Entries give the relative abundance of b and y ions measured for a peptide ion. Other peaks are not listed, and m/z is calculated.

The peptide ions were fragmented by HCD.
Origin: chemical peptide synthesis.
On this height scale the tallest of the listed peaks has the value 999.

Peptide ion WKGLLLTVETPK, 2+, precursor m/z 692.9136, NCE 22
147.113 20 y1
244.166 110 y2
315.182 410 b2
345.213 110 y3
372.203 30 b3
474.256 20 y4
485.287 150 b4
573.324 40 y5
598.371 150 b5
599.874 140 y11^2
674.372 160 y6
711.455 110 b6
787.456 230 y7
900.540 270 y8
911.571 30 b8
1013.624 60 y9
1040.614 70 b9
1070.646 999 y10

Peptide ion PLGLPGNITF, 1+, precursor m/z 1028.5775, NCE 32
211.144 70 b2
267.134 40 y2
268.166 380 b3
381.250 180 b4
478.302 50 b5
648.335 999 y6
649.367 170 b7
761.419 50 y7
762.451 140 b8
818.441 20 y8
863.499 30 b9

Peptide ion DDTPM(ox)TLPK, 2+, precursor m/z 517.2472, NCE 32
147.113 100 y1
231.061 659 b2
244.166 629 y2
303.170 10 y5^2
332.109 140 b3
351.696 739 y6^2
357.250 70 y3
402.220 260 y7^2
458.297 100 y4
605.333 110 y5
702.385 999 y6
803.433 170 y7

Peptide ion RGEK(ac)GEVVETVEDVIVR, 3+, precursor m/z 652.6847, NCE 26
175.119 140 y1
274.187 70 y2
350.175 150 b6^2
387.271 140 y3
399.709 250 b7^2
415.243 50 y7^2
449.243 160 b8^2
465.766 80 y8^2
486.340 140 y4
513.278 50 b4
513.764 190 b9^2
564.288 170 b10^2
601.367 330 y5
699.342 420 b6
730.409 999 y6
735.857 80 b13^2
798.410 999 b7
829.478 390 y7
897.479 529 b8
930.525 509 y8
1026.521 330 b9
1059.568 490 y9
1127.569 160 b10
1158.636 120 y10

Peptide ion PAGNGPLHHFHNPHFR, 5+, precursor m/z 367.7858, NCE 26
169.097 200 b2
175.119 190 y1
226.119 330 b3
230.127 120 y3^2
269.805 20 y6^3
278.653 320 y4^2
318.828 40 y7^3
322.187 420 y2
335.675 40 y5^2
340.162 260 b4
364.514 160 y8^3
397.183 120 b5
404.204 180 y6^2
410.201 420 y9^3
447.895 250 y10^3
459.246 230 y3
477.738 230 y7^2
480.246 160 y11^3
499.253 100 y12^3
546.268 400 y8^2
556.299 999 y4
614.797 180 y9^2
670.342 320 y5
671.339 130 y10^2
807.401 180 y6
954.469 120 y7

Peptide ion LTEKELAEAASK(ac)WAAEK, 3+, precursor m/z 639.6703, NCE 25
147.113 260 y1
215.139 240 b2
276.155 100 y2
347.193 230 y3
387.711 90 y6^2
418.230 150 y4
431.227 90 y7^2
457.745 509 b8^2
466.745 130 y8^2
493.264 729 b9^2
502.264 370 y9^2
528.782 80 b10^2
604.309 919 y5
714.403 80 b6
750.391 140 b13^2
774.414 380 y6
785.440 90 b7
785.909 140 b14^2
851.936 100 y15^2
861.446 999 y7
914.483 440 b8
932.484 599 y8
985.520 440 b9
1003.521 130 y9
1056.557 240 b10

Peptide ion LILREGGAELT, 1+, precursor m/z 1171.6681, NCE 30
227.175 190 b2
496.361 270 b4
625.403 120 b5
676.315 80 y7
810.483 110 b8
832.416 100 y8
939.526 999 b9
1052.610 390 b10

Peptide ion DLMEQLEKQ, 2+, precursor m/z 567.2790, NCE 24
147.076 440 y1
229.118 999 b2
275.171 420 y2
360.159 310 b3
387.703 10 y6^2
404.214 210 y3
453.223 350 y7^2
489.201 210 b4
494.244 420 b8^2
509.766 20 y8^2
517.298 190 y4
617.260 210 b5
645.357 220 y5
730.344 320 b6
774.399 519 y6
859.387 659 b7
905.440 629 y7
987.482 310 b8

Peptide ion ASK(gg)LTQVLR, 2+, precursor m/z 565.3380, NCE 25
159.076 40 b2
175.119 260 y1
288.203 240 y2
387.271 170 y3
401.214 330 b3
478.282 10 b8^2
486.303 859 y7^2
514.298 250 b4
515.330 260 y4
529.819 450 y8^2
615.346 70 b5
616.378 959 y5
729.462 999 y6
743.405 60 b6
842.473 100 b7
955.557 120 b8
971.600 110 y7

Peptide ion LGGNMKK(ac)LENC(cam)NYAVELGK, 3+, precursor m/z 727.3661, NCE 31
147.113 400 y1
171.113 320 b2
204.134 659 y2
228.134 100 b3
317.218 619 y3
446.261 599 y4
545.329 470 y5
601.313 90 b6
616.366 999 y6
644.313 70 b11^2
771.418 500 b7
779.430 490 y7
854.440 80 y14^2
884.502 310 b8
893.473 519 y8
1013.545 250 b9
1034.004 480 y18^2
1053.503 310 y9
1167.546 120 y10

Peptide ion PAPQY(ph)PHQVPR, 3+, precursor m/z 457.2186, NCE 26
169.097 140 b2
175.119 10 y1
272.172 60 y2
318.682 10 y5^2
367.209 10 y6^2
371.240 40 y3
488.724 30 y7^2
499.299 30 y4
552.753 30 y8^2
601.279 999 y9^2
636.798 150 y10^2
733.410 90 y6
976.440 40 y7

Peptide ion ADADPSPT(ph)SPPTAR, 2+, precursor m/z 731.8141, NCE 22
175.119 20 y1
187.071 20 b2
246.156 10 y2
258.108 30 b3
373.135 210 b4
453.708 40 y8^2
470.188 20 b5
541.309 190 y5
545.750 999 y10^2
557.220 150 b6
603.264 130 y11^2
628.341 50 y6
638.782 50 y12^2
906.408 160 y8
922.319 50 b9
993.440 40 y9
1090.493 240 y10

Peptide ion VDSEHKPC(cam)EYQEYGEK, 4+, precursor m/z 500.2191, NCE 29
147.113 350 y1
215.103 180 b2
248.624 80 y4^2
276.155 90 y2
302.135 30 b3
333.177 869 y3
397.196 30 b7^2
415.845 20 b10^3
431.177 20 b4
458.531 30 b11^3
496.240 999 y4
523.227 20 y8^2
541.732 180 b9^2
568.236 100 b5
595.258 60 y14^3
623.264 470 b10^2
625.283 539 y5
633.600 170 y15^3
651.769 20 y10^2
687.293 310 b11^2
696.331 80 b6
751.814 250 b12^2
753.341 60 y6
793.384 20 b7
916.405 20 y7
1082.457 20 b9
1245.521 20 b10

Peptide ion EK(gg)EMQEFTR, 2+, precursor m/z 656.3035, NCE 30
175.119 120 y1
276.167 170 y2
372.188 130 b2
423.235 320 y3
501.230 80 b3
552.278 410 y4
591.782 110 y8^2
632.271 10 b4
680.336 450 y5
760.329 10 b5
811.377 639 y6
940.419 999 y7